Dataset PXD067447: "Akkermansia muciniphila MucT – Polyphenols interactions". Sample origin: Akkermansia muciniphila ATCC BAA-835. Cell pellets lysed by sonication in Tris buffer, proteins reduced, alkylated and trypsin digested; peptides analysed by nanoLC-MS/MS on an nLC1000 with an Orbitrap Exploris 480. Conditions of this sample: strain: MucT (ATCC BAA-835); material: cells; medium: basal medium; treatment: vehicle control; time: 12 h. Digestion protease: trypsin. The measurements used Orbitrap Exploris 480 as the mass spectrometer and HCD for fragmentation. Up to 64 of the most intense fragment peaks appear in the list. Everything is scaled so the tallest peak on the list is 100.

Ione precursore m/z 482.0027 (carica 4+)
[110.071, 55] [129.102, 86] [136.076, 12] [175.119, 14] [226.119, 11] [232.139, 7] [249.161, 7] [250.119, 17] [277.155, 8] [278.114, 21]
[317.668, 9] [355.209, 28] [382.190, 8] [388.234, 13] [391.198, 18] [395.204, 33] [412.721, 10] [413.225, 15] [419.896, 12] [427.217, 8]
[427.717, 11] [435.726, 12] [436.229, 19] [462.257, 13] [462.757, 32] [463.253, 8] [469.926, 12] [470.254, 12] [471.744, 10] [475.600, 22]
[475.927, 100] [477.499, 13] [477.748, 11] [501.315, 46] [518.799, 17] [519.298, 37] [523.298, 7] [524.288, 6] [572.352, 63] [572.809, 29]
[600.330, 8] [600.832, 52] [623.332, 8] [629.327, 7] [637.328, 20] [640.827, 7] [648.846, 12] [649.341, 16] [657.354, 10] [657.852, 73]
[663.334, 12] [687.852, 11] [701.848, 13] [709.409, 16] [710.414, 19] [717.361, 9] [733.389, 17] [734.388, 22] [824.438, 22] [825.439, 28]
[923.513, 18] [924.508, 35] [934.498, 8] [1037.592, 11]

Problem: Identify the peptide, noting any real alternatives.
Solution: LIRFDREVDEEKYGR (99%)

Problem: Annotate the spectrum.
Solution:
136.076,imm(Y)
175.119,y1
232.139,y2
317.668,y5-H2O^2+
382.190,y6-H2O^2+
391.198,y6^2+
395.204,y3
477.499,parent-H2O^4+
477.748,parent-NH3^4+
523.298,y4
572.809,b9^2+
637.328,b10^2+
701.848,b11^2+
Probably co-isolated: KNYIVDHALNVR, charge 3, m/z 481.27; its peaks: y4 501.315, y5 572.352, y6 709.409, b6 733.389, y7 824.438